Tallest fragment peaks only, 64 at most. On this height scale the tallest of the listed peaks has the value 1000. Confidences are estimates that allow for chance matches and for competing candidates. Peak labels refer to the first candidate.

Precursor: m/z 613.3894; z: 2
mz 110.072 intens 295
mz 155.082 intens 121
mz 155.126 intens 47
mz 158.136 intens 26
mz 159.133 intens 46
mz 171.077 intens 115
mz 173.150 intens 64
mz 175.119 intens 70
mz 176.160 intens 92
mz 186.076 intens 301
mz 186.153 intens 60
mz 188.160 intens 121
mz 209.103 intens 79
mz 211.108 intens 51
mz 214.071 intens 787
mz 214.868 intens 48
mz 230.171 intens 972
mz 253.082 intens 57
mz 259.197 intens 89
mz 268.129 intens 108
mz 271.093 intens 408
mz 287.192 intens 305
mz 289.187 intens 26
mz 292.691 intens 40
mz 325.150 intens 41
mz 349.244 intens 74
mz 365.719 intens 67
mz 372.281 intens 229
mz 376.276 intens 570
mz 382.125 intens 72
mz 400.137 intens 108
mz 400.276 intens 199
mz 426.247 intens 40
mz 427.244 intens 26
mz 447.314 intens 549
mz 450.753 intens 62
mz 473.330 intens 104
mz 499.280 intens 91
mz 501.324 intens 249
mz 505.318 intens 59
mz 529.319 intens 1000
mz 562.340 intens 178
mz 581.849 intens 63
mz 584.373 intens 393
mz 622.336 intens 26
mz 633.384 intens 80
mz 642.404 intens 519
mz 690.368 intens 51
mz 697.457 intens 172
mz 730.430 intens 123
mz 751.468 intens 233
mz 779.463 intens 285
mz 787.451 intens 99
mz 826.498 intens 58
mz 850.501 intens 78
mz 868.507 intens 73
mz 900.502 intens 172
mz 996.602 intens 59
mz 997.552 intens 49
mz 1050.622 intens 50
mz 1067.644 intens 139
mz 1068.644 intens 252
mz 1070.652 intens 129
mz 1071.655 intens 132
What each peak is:
- y(1), 376.276
- y(2), 447.314
- y(3), 584.373
- y(4), 697.457
- y(5), 826.498
- b(1), 287.192
- b(2), 400.276
- b(3), 529.319
- b(4), 642.404
- b(5), 779.463
- b(6), 850.501
- a(1), 259.197
- a(2), 372.281
- a(3), 501.324
- a(5), 751.468
- internal HA, 209.103
- immonium H, 110.072
- tag ion, 230.171
Proposed peptide: [TMT6plex]-GLELHAK[TMT6plex]
Match probability: 99%
Mods: a TMT 6/10/11-plex tag on the N-terminus and a TMT 6/10/11-plex tag on K7
Elemental formula: C50[13C]8H98N12[15N]2O14
Explained intensity: 56%
Species: Mus musculus

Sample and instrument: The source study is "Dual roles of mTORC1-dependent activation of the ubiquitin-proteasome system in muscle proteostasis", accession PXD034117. The sample material stems from Mus musculus. Conditions of this sample: material: skeletal muscle. Peptides were produced with trypsin as the protease. The data come from Q Exactive HF.